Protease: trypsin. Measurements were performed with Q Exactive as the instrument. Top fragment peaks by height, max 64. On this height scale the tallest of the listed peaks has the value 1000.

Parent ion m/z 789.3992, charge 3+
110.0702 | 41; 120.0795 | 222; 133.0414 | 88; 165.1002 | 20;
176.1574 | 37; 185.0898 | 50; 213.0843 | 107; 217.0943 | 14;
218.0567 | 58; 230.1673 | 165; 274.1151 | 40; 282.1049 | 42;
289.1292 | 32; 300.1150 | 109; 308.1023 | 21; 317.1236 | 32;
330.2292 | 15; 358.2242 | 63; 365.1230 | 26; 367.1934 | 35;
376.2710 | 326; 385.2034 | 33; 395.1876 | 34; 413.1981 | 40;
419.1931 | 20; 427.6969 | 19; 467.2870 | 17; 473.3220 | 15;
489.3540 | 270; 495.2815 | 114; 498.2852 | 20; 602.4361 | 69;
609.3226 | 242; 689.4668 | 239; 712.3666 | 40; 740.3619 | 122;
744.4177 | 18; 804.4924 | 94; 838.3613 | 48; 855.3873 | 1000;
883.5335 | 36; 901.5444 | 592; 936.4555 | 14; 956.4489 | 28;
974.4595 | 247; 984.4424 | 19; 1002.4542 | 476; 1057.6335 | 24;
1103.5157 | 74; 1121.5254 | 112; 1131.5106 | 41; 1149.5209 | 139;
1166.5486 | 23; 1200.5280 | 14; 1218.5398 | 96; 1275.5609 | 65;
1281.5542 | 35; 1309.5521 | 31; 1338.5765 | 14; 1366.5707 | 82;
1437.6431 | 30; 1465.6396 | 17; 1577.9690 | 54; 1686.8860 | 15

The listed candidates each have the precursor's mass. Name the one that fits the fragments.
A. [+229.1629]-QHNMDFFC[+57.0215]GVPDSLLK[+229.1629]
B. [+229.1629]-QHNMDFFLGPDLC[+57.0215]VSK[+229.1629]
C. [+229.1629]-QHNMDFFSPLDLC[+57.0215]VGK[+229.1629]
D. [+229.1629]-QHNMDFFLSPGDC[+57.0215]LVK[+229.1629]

[+229.1629]-QHNMDFFC[+57.0215]GVPDSLLK[+229.1629], listed as A. Matched b and y ions per candidate: 18 for A, 9 for B, 9 for C and 9 for D.

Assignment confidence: 99%
Annotation: imm H 110.0702, imm F 120.0795, imm C(cam) 133.0414, internal PD-CO 185.0898, internal PD 213.0843, internal C[+57.0215]G 218.0567, tag ion 230.1673, internal PDS-H2O 282.1049, internal PDS 300.1150, internal FC[+57.0215] 308.1023, internal C[+57.0215]GV 317.1236, a1 330.2292, b1 358.2242, internal FC[+57.0215]G 365.1230, y1 376.2710, internal PDSL 413.1981, b5-H2O(2+) 419.1931, a2 467.2870, y2 489.3540, b2 495.2815, y3 602.4361, b3 609.3226, y4 689.4668, a4 712.3666, b4 740.3619, y5 804.4924, b5-NH3 838.3613, b5 855.3873, y6-H2O 883.5335, y6 901.5444, y14(2+) 936.4555, a6 974.4595, b6-H2O 984.4424, b6 1002.4542, y8 1057.6335, a7 1121.5254, b7-H2O 1131.5106, b7 1149.5209, a8 1281.5542, b8 1309.5521, a9 1338.5765, b9 1366.5707, a10 1437.6431, b10 1465.6396